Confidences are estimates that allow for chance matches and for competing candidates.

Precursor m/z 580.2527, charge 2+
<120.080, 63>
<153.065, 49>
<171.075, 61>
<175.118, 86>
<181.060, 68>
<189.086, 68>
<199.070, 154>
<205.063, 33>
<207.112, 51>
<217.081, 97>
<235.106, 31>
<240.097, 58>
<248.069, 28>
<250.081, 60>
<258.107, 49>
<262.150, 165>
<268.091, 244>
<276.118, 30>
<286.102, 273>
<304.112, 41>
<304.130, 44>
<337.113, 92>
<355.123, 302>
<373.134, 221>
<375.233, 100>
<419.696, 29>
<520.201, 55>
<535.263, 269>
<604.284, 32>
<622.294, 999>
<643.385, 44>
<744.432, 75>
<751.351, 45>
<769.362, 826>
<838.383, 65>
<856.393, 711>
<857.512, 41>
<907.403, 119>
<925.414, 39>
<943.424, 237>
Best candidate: [Formyl]-STSSFSC[Carbamidomethyl]LSR [0.75] or ST[Formyl]SSFSC[Carbamidomethyl]LSR [0.05] or S[Formyl]TSSFSC[Carbamidomethyl]LSR [0.05]
The fragments leave the site open.
Labelled peaks for the leading candidate:
- imm F, 120.08
- y1, 175.12
- a2, 189.09
- b2-H2O, 199.07
- int SF-CO, 207.11
- b2, 217.08
- int SF, 235.11
- int SC[Carbamidomethyl], 248.07
- y2, 262.15
- a3, 276.12
- b3-H2O, 286.10
- b3, 304.11
- b4-H2O, 373.13
- y3, 375.23
- y7-H2O++, 419.70
- b5-H2O, 520.20
- y4, 535.26
- y5-H2O, 604.28
- y5, 622.29
- y6-H2O, 751.35
- y6, 769.36
- y7-H2O, 838.38
- y7, 856.39
- y8-H2O, 925.41
- y8, 943.42

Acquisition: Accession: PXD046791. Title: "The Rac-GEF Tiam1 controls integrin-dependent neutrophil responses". Sample origin: Mus musculus. Proteins were subjected to digestion with trypsin. Data were collected with HCD fragmentation on Orbitrap Fusion Lumos.